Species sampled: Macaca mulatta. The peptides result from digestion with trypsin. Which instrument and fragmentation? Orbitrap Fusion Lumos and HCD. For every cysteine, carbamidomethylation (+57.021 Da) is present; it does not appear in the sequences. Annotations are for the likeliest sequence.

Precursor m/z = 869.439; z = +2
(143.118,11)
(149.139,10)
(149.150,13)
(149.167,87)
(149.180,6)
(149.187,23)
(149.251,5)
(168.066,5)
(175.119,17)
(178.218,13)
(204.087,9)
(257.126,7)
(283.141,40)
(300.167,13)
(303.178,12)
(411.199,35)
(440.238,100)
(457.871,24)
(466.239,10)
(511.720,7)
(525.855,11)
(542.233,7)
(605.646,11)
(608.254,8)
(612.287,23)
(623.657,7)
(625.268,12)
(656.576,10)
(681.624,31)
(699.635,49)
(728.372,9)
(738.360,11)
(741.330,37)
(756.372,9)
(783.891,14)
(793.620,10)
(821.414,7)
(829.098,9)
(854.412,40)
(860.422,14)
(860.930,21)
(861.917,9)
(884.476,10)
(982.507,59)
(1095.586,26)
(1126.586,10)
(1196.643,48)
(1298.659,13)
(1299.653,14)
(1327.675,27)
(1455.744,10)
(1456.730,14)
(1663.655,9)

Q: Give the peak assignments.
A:
m/z 175.12: y1+
m/z 303.18: y3+
m/z 440.24: y4+
m/z 612.29: y6+
m/z 741.33: y7+
m/z 854.41: y8+
m/z 982.51: y9+
m/z 1095.59: y10+
m/z 1196.64: y11+
m/z 1327.68: y12+
m/z 1455.74: y13+
m/z 728.37: y13++
m/z 283.14: b3+
m/z 411.20: b4+
m/z 756.37: b7+
m/z 884.48: b8+
m/z 1126.59: b10+
m/z 783.89: y14-NH3++
m/z 738.36: b7-H2O+
m/z 860.93: prec-NH3++
m/z 257.13: int. QQ

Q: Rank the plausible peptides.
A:
- PGQQMTLKIEGDHGAR [secure]

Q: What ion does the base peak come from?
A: m/z: 440.238 | Ion: y4+ | Description: the last 4 residues (HGAR), charge 1+